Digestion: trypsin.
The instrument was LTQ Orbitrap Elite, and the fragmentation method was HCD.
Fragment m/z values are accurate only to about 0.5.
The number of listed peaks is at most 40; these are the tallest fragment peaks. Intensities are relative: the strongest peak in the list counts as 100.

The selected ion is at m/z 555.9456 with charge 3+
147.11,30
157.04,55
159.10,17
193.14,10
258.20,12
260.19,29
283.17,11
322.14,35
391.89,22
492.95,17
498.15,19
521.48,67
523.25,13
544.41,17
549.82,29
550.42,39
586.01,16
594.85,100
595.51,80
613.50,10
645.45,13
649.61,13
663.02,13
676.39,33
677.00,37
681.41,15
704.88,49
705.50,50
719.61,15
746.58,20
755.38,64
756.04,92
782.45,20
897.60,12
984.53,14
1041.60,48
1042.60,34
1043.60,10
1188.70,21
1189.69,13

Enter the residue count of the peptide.
16 residues.

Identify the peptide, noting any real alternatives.
1. GVTGYFGSDTHNAVLK - confident

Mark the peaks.
147.11 -> y1 | 157.04 -> b2 | 258.20 -> b3 | 260.19 -> y2 | 391.89 -> y7 2+ | 492.95 -> y9 2+ | 521.48 -> y10 2+ | 544.41 -> y5 | 586.01 -> y11-H2O 2+ | 594.85 -> y11 2+ | 645.45 -> b13-H2O 2+ | 676.39 -> y12 2+ | 681.41 -> y6 | 704.88 -> y13 2+ | 746.58 -> y14-H2O 2+ | 755.38 -> y14 2+ | 782.45 -> y7 | 897.60 -> y8 | 984.53 -> y9 | 1041.60 -> y10 | 1042.60 -> y10 M+1 | 1188.70 -> y11 | 1189.69 -> y11 M+1